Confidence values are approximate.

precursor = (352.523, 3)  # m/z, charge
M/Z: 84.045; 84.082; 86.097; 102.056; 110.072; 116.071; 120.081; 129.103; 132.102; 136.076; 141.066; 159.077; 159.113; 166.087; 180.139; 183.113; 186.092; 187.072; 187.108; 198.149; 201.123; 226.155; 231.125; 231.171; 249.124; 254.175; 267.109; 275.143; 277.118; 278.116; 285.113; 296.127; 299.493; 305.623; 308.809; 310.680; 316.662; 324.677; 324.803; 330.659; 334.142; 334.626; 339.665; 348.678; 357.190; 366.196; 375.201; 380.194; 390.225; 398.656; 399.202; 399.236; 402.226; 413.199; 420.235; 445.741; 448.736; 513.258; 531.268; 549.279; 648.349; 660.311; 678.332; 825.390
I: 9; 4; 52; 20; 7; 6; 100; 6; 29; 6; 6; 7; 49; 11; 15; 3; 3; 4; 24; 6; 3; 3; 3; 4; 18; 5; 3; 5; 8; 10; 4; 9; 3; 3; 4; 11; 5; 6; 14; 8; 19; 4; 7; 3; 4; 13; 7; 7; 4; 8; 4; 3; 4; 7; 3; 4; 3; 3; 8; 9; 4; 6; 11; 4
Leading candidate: FEGPKHEVL
Probability: 99%
Mods: none; Monoisotopic mass: 1054.5447 Da; Matched intensity: 50%; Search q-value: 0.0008; Protein: Probable ATP-dependent RNA helicase DHX40 (DHX40, Q8IX18); Position in protein: 611-619; Protein's organism: Homo sapiens; Precursor neutral mass: 1054.547 Da; Order taken from the database: F1-E2, P4-H6
Identified fragments:
* 84.05 = imm E-H2O
* 84.08 = imm K-NH3
* 86.10 = imm L/I
* 102.06 = imm E
* 110.07 = imm H
* 120.08 = imm F
* 132.10 = y1
* 159.08 = int(EG-CO)
* 187.07 = int(EG)
* 226.16 = int(PK)
* 231.17 = y2
* 249.12 = a2
* 267.11 = int(HE)
* 277.12 = b2
* 334.14 = b3
* 348.68 = b6^2
* 390.23 = y7^2
* 413.20 = b7^2
* 420.24 = int(GPKH)
* 445.74 = y8-H2O^2
* 678.33 = b6-H2O
* 825.39 = b7

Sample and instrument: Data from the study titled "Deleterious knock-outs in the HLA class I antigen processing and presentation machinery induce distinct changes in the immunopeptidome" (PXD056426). Organism: Homo sapiens. Sample conditions: strain: HAP1; material: cultured cells; extract: HLA class I immunopeptides (W6/32 immunoprecipitation). Proteolytic digestion was not part of the sample preparation. Recorded with HCD fragmentation (instrument: Q Exactive HF).